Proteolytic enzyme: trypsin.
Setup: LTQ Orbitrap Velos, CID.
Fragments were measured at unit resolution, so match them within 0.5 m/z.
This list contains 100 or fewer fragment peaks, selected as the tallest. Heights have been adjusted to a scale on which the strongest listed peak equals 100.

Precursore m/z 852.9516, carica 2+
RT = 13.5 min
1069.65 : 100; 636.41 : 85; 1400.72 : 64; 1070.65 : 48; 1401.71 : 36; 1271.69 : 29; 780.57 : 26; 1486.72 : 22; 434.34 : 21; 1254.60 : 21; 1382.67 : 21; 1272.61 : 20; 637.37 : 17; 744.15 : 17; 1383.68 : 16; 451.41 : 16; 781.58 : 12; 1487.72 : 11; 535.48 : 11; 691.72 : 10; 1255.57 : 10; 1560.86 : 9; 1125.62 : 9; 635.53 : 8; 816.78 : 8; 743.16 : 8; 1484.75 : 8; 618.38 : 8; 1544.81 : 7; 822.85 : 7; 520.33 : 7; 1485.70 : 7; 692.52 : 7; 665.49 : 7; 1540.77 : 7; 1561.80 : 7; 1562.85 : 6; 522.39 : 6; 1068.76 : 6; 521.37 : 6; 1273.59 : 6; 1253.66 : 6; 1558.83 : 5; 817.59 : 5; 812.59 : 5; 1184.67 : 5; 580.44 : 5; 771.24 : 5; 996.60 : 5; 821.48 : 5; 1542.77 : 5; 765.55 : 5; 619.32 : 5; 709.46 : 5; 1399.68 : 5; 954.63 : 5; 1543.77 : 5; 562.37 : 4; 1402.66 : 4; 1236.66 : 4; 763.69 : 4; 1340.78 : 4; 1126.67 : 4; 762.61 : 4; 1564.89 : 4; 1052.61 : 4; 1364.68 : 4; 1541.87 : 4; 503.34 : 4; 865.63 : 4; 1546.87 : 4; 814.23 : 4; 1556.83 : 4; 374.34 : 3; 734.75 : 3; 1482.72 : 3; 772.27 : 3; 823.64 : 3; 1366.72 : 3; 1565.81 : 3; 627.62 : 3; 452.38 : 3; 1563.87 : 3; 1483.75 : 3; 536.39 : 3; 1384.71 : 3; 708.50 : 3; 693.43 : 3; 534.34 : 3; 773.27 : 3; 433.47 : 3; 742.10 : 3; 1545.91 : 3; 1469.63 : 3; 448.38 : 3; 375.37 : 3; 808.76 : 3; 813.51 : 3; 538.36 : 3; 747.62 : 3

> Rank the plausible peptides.
#1 (itraq8)-ESDGFREEK(itraq8)	99%

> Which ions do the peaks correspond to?
434.34 b1; 451.41 y1; 452.38 y1 iso1; 503.34 b2-H2O; 521.37 b2; 535.48 y6++; 562.37 y2-H2O; 580.44 y2; 618.38 b3-H2O; 636.41 b3; 637.37 b3 iso1; 693.43 b4; 709.46 y3; 865.63 y4; 996.60 b6; 1052.61 y6-NH3; 1069.65 y6; 1070.65 y6 iso1; 1125.62 b7; 1126.67 b7 iso1; 1184.67 y7; 1236.66 b8-H2O; 1253.66 y8-H2O; 1254.60 b8; 1255.57 b8 iso1; 1271.69 y8; 1272.61 y8 iso1